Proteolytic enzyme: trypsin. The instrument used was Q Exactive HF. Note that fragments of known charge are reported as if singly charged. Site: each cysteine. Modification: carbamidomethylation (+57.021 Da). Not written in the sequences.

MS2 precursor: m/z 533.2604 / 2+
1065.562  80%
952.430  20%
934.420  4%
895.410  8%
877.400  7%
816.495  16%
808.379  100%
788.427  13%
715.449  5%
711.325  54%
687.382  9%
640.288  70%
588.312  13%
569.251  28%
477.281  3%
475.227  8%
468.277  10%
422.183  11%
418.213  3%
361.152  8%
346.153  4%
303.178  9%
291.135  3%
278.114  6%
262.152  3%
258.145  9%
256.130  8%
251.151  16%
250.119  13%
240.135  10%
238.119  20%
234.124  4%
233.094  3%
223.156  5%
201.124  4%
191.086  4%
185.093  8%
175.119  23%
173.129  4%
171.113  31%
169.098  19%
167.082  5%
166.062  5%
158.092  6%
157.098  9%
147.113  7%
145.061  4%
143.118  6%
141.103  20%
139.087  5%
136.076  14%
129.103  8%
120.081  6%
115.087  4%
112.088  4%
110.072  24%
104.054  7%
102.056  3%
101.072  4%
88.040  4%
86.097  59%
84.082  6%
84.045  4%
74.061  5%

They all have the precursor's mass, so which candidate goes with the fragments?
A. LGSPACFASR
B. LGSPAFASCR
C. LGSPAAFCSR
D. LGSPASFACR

Answer C: LGSPAAFCSR.

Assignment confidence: very high, 99%
Ions assigned:
L/I immonium: 86.097
R-NH3 immonium: 112.088
F immonium: 120.081
PA-CO internal: 141.103
a2: 143.118
GS internal: 145.061
SP-CO internal: 157.098
y1-NH3: 158.092
SP-H2O internal: 167.082
PA internal: 169.098
b2: 171.113
y1: 175.119
SP internal: 185.093
SPA-H2O internal: 238.119
b3-H2O: 240.135
SPA internal: 256.130
b3: 258.145
y2: 262.152
y3: 422.183
y4: 569.251
y5: 640.288
y6: 711.325
y7: 808.379
y8-H2O: 877.400
y8: 895.410
y9-H2O: 934.420
y9: 952.430